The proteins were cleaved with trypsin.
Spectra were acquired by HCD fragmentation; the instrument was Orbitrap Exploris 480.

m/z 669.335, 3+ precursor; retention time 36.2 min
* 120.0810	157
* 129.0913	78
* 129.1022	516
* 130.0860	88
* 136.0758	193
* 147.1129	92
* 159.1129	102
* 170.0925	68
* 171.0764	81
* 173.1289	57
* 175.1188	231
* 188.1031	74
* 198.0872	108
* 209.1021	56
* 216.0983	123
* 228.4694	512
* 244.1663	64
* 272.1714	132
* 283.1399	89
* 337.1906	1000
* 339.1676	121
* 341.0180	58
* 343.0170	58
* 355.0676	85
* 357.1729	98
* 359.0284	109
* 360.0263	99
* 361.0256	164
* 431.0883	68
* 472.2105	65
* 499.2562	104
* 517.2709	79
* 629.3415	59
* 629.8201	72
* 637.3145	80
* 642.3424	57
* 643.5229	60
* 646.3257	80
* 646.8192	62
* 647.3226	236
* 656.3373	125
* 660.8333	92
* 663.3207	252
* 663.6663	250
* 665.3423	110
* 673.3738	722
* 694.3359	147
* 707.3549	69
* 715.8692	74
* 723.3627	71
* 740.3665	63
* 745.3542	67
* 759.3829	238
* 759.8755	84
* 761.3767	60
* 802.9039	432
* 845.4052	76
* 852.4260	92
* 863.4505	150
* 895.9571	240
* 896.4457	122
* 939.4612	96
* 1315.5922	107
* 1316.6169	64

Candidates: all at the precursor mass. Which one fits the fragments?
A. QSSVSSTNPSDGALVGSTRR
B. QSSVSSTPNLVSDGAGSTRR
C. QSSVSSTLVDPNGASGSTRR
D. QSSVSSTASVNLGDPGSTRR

Option D. b and y ions with a match: 9 for A, 9 for B, 9 for C and 12 for D.

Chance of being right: 99%
Explained peaks:
175.1188  y(1)
188.1031  a(2)
198.0872  b(2)-18
216.0983  b(2)
337.1906  y(6)(2+)
472.2105  b(5)-17
629.8201  y(12)(2+)
656.3373  y(6)-17
663.3207  precursor-18(3+)
663.6663  precursor-17(3+)
665.3423  y(13)(2+)
673.3738  y(6)
707.3549  y(14)-17(2+)
715.8692  y(14)(2+)
759.3829  y(15)(2+)
802.9039  y(16)(2+)
852.4260  y(17)(2+)
895.9571  y(18)(2+)
939.4612  y(19)(2+)
1315.5922  b(14)-18
1316.6169  b(14)-17